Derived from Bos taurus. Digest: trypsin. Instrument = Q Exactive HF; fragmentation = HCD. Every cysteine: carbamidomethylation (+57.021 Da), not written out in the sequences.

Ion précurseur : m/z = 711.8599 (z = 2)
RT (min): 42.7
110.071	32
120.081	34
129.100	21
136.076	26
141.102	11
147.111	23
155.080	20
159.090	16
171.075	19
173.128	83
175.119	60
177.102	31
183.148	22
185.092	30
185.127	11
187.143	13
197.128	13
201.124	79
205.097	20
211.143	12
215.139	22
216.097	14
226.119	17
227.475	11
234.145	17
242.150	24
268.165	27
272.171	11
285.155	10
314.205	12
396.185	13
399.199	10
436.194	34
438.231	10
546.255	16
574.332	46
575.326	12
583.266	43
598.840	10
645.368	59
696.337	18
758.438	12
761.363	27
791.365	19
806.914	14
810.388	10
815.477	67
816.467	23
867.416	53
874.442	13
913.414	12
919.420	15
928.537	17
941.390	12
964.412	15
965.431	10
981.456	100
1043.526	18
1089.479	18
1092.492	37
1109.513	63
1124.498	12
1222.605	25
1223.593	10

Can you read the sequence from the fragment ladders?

The precursor at m/z 711.8599, charge 2+, has a neutral mass of 1421.705 Da.

y ions: C-terminus first, starting mass water plus a proton (19.018):
y1 175.119: +156.101 = R
y3 436.194: +261.075 = maybe C(+57.02) + T, or M(+15.99) + N; order not shown
y4 583.266: +147.072 = F
y5 696.337: +113.071 = L/I
y6 810.388: +114.051 = N
y7 867.416: +57.028 = G
y8 981.456: +114.040 = N
y9 1109.513: +128.057 = Q
y10 1222.605: +113.092 = L/I
Last y ion to whole peptide (MH+): 200.11 = maybe L/I + S, or T + V; order not shown

b series from the N-terminal end, starting value H+ (1.007):
b2 201.124: +200.117 = maybe L/I + S, or T + V; order not shown
b3 314.205: +113.081 = L/I

The steps fix [200.117 Da]LQNGNLF[261.075 Da]R, where a mass stands for residues that they leave open. I and L are not distinguished.

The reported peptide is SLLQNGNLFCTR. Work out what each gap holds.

200.117: SL, 200.116 by calculation
261.075: C[+57.0215]T, 261.078 by calculation
The whole peptide comes to 1421.709 Da, against 1421.705 measured.

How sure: near certain
Peak labels:
175.12: y1 +R
436.19: y3 +CT
583.27: y4 +F
696.34: y5 +L
810.39: y6 +N
867.42: y7 +G
981.46: y8 +N
1109.51: y9 +Q
1222.61: y10 +L
201.12: b2 +SL
314.21: b3 +L
964.41: y8-NH3
1092.49: y9-NH3
546.26: y9-H2O^2+
173.13: a2
242.15: internal LQ
285.16: internal GNL
399.20: internal NGNL
120.08: Imm-F